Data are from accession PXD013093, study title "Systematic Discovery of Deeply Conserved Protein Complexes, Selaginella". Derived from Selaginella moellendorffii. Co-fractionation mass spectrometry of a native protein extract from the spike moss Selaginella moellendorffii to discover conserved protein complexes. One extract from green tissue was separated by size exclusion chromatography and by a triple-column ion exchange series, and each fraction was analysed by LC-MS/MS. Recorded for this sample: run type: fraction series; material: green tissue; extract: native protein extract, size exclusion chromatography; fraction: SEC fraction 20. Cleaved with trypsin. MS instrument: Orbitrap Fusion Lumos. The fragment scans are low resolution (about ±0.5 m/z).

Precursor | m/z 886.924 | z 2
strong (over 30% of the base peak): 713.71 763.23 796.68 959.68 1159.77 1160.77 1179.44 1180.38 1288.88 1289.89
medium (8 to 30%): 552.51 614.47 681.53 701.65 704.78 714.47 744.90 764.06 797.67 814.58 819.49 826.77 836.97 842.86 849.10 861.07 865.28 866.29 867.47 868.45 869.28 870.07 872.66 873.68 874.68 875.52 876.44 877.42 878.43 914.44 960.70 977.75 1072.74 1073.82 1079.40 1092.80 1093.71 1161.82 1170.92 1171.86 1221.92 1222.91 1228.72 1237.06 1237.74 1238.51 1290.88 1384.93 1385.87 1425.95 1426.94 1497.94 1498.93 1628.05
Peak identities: 552.51 = y(4), 681.53 = y(5) +E, 796.68 = y(6) +D, 959.68 = y(7) +Y, 1072.74 = y(8) +I, 1159.77 = y(9) +S, 1288.88 = y(10) +E, 1425.95 = y(11) +H, 713.71 = y(11)++, 763.23 = y(12)++ +V, 614.47 = b(5), 701.65 = b(6) +S, 814.58 = b(7) +I, 977.75 = b(8) +Y, 1092.80 = b(9) +D, 1384.93 = b(11) +EY, 1497.94 = b(12) +I, 797.67 = y(6) isotope, 960.70 = y(7) isotope, 1093.71 = b(9) isotope, 1160.77 = y(9) isotope, 1289.89 = y(10) isotope, 1385.87 = b(11) isotope, 1426.94 = y(11) isotope, 1498.93 = b(12) isotope
Peptide candidates: {"TFVHESIYDEYIEK": "99%"}
Mods: none
Chemical formula: C82H117N17O27
Calculated mass: 1771.8305 Da
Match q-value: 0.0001
Precursor neutral mass: 1771.833 Da
Stretches of unproven order: T1-F2, E13-K14